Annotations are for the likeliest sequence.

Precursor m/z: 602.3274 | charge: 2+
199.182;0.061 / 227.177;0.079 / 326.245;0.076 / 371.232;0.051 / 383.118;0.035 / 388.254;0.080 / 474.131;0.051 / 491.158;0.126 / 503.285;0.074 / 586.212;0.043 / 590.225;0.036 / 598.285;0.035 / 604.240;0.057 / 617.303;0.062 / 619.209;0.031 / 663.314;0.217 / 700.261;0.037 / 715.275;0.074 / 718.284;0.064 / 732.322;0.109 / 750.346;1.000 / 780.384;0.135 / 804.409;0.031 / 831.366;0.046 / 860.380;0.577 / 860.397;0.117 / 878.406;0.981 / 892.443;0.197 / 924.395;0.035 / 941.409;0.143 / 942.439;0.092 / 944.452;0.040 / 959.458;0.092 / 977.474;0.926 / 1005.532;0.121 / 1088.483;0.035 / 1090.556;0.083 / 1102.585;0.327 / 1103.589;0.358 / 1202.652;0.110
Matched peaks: 388.254 -> y3 +QLK; 503.285 -> y4 +D; 663.314 -> y5 +C(+57.02); 750.346 -> y6 +S; 878.406 -> y7 +Q; 977.474 -> y8 +V; 1090.556 -> y9 +L; 227.177 -> b2 +LL; 326.245 -> b3 +V; 944.452 -> b8; 371.232 -> y3-NH3; 860.397 -> y7-H2O; 959.458 -> y8-H2O; 199.182 -> a2; 491.158 -> QSC(+57.02)D internal
Rank 1: LLVQSC(+57.02)DQLK
Assignment confidence: very strong
Modified residues: carbamidomethylation on C6
Molecular formula: C51H90N14O17S
Calculated mass: 1202.6329 Da
Explained intensity: 58%
Bond coverage: 8 of 9
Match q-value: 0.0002

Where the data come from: The sample was sourced from Adineta vaga. The sample: material: whole animal soluble protein extract. The peptides result from digestion with trypsin. The mass spectrometer used for acquisition was timsTOF Pro.